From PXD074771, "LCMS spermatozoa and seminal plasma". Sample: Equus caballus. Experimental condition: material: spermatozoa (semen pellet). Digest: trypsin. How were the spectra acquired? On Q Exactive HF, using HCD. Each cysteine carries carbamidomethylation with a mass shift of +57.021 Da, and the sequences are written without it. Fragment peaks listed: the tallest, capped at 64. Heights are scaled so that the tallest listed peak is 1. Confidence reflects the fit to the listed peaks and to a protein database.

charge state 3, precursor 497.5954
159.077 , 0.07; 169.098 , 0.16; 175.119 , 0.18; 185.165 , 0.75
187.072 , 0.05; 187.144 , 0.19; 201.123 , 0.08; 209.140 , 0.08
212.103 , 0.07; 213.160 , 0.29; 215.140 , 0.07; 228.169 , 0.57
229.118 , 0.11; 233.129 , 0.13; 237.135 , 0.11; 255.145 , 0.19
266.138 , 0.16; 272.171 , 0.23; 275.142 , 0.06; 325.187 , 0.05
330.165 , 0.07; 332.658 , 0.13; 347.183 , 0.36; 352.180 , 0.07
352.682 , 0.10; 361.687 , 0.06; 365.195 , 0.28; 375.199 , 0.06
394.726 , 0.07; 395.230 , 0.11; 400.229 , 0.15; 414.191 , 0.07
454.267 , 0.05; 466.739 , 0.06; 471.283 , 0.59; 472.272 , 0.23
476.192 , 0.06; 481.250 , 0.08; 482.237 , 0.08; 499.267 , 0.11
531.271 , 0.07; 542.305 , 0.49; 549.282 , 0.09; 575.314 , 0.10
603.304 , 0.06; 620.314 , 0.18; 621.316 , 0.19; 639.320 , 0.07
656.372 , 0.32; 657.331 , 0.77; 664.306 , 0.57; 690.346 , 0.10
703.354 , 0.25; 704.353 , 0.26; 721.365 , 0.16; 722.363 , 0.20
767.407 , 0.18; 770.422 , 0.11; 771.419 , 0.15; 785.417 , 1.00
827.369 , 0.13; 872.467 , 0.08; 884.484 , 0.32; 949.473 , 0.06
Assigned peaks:
m/z 657.331: y6
m/z 542.305: y5
m/z 347.183: b3-H2O
m/z 365.195: b3
m/z 703.354: b7-H2O
m/z 272.171: y2
m/z 255.145: y2-NH3
m/z 175.119: y1
m/z 620.314: b6
m/z 266.138: b5-H2O²⁺
m/z 721.365: b7
m/z 400.229: y3
m/z 237.135: b2
m/z 770.422: y7
m/z 549.282: b5
m/z 209.140: a2
m/z 639.320: y6-H2O
m/z 330.165: internal TLD
m/z 531.271: b5-H2O
m/z 352.180: b7-H2O²⁺
m/z 275.142: b5²⁺
m/z 949.473: b9
m/z 325.187: internal VQP
Putative IDs:
* HVQPSATLDAAQPR, probability 0.99
Modifications: none
Theoretical neutral mass: 1489.7637 Da
Intensity explained: 35%
Cleavages seen: 10 of 13
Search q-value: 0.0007
Protein's organism: Equus caballus
Precursor neutral mass: 1489.764 Da
Cleavage: one end was not made by the enzyme
Order not shown by the fragments: H1-V2, P4-S5